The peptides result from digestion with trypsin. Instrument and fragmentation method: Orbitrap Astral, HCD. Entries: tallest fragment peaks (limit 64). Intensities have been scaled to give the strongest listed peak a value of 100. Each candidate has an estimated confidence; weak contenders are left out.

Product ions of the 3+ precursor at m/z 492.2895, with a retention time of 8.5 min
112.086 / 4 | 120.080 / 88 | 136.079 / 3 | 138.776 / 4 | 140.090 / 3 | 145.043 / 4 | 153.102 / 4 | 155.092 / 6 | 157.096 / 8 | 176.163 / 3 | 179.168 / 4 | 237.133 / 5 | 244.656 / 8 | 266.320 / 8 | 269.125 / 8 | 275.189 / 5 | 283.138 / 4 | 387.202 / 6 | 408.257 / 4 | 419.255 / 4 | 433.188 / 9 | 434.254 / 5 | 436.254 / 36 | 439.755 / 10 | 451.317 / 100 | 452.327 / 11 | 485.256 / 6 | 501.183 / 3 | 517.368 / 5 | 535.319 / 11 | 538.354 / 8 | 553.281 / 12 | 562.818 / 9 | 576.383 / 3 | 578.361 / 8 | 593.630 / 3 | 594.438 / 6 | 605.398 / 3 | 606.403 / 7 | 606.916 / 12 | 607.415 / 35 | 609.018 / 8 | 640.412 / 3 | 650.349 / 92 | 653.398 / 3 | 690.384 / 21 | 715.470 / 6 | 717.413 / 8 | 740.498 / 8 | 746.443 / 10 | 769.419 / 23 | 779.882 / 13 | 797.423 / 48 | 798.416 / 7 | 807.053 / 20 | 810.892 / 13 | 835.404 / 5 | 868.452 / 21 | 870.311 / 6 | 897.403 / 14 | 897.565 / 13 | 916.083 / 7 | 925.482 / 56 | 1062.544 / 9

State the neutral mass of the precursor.
That works out to 1473.847 Da: (m/z − 1.00728) × 3.

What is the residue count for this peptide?
It contains 8 residues.

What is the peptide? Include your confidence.
[TMTpro]-MVDFAGVK[TMTpro]
ID confidence: 98%

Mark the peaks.
451.317: y_1; 607.415: y_3; 436.254: b_1; 535.319: b_2; 650.349: b_3; 797.423: b_4; 868.452: b_5; 925.482: b_6; 408.257: a_1; 769.419: a_4; 157.096: int GV; 120.080: F immonium

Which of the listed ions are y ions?
y1 and y3.

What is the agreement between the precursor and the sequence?
From the calculated m/z, 492.2910, an error of -3.0 ppm follows.

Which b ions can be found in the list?
b1, b2, b3, b4, b5 and b6.